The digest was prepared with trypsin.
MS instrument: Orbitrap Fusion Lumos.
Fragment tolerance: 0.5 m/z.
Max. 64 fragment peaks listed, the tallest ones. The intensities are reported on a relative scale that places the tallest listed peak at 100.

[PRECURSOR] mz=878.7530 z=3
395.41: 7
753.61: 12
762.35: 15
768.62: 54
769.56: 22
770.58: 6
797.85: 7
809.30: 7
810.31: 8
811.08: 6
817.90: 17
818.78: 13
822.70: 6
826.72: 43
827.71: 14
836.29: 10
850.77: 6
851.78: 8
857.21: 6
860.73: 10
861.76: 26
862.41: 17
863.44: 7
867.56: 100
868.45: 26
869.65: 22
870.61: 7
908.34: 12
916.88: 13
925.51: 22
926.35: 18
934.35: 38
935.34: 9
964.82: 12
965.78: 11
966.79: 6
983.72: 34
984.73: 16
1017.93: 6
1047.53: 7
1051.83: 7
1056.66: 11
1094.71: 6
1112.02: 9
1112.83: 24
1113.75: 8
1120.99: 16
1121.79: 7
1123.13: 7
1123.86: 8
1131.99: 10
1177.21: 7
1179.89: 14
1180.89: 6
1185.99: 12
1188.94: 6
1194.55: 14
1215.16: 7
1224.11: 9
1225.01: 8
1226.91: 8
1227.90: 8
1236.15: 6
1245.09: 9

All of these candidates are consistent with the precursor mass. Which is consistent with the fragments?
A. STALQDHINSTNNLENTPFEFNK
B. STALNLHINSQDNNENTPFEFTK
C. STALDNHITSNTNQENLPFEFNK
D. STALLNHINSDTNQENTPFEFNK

Candidate B. The matched b and y ions number 4 for A, 17 for B, 4 for C and 7 for D.

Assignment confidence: firm, 99%
Fragment annotation: {"y3": 395.41, "b14^2": 762.35, "y6": 768.62, "y6+i": 769.56, "a8": 822.70, "b15^2": 826.72, "y14^2": 836.29, "b8": 850.77, "y7": 869.65, "y7+i": 870.61, "b17^2": 934.35, "b9": 964.82, "y8": 983.72, "y8+i": 984.73, "b10": 1051.83, "y9-18": 1094.71, "y9": 1112.83, "y9+i": 1113.75, "b20^2": 1120.99, "y19^2": 1131.99, "b11": 1179.89, "b11+i": 1180.89, "y10": 1226.91}